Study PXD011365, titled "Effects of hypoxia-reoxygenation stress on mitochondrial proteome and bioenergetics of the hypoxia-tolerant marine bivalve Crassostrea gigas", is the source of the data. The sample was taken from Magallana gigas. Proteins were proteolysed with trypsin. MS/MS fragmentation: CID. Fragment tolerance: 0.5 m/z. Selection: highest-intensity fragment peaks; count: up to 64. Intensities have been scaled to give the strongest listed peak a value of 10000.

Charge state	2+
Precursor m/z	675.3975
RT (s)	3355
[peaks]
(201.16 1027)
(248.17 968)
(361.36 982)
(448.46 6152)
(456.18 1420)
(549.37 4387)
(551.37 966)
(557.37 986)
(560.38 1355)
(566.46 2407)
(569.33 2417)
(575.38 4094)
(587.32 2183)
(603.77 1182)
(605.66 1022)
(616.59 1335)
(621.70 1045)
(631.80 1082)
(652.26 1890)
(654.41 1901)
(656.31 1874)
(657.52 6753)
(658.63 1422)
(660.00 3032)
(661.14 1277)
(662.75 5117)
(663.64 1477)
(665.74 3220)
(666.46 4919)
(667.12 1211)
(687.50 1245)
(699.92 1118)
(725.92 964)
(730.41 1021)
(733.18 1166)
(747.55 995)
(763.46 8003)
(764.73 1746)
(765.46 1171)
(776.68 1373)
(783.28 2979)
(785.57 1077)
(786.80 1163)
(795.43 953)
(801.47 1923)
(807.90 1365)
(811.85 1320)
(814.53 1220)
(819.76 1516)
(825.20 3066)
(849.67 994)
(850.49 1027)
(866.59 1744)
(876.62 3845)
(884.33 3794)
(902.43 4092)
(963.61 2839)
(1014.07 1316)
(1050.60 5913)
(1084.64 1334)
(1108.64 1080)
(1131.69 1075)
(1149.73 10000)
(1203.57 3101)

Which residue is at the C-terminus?
Lysine (K)

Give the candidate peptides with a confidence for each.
{"TVVSSLTITSLTK": "99%"}

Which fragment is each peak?
- 1149.73: y11
- 763.46: y7
- 448.46: y4
- 1050.60: y10
- 666.46: parent-H2O^2+
- 549.37: y5
- 575.38: y11^2+
- 902.43: b9
- 876.62: y8
- 1203.57: b12
- 963.61: y9
- 569.33: b6-H2O
- 587.32: b6
- 801.47: b8
- 456.18: b5-H2O
- 1084.64: b11-H2O
- 1131.69: y11-H2O
- 201.16: b2
- 361.36: y3
- 248.17: y2

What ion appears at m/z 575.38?
m/z 575.38 is y11^2+: the last 11 residues (VSSLTITSLTK), charge 2+.

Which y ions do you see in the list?
y2, y3, y4, y5, y7, y8, y9, y10 and y11.

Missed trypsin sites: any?
There are none.